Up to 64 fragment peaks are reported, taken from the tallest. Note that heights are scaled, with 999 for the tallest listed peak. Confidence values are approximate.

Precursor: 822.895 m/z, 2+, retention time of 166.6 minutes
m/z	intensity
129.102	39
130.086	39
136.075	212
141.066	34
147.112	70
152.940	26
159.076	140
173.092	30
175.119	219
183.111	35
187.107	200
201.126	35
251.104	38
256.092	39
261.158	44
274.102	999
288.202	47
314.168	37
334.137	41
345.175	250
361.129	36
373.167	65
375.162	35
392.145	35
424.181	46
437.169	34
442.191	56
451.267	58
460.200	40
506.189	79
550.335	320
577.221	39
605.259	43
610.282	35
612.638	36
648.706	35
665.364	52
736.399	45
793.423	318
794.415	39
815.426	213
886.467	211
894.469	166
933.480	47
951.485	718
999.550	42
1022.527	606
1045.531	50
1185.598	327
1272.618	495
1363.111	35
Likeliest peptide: TGDVSYAGTGADVYIR (firm)
Stretches of unproven order: T1-G2
Fragment assignments:
136.08	immonium Y
141.07	b(2)-H2O
159.08	b(2)
175.12	y(1)
187.11	int(VS)
251.10	int(SY)
256.09	b(3)-H2O
274.10	b(3)
288.20	y(2)
345.18	a(4)
373.17	b(4)
442.19	b(5)-H2O
451.27	y(3)
460.20	b(5)
550.34	y(4)
605.26	b(6)-H2O
665.36	y(5)
736.40	y(6)
793.42	y(7)
894.47	y(8)
933.48	y(9)-H2O
951.49	y(9)
1022.53	y(10)
1185.60	y(11)
1272.62	y(12)

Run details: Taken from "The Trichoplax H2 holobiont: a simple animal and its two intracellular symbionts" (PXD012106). Sample: Trichoplax sp. H2. Conditions of this sample: material: whole animals. Digest: trypsin. Tandem mass spectra were obtained on Q Exactive by means of HCD fragmentation.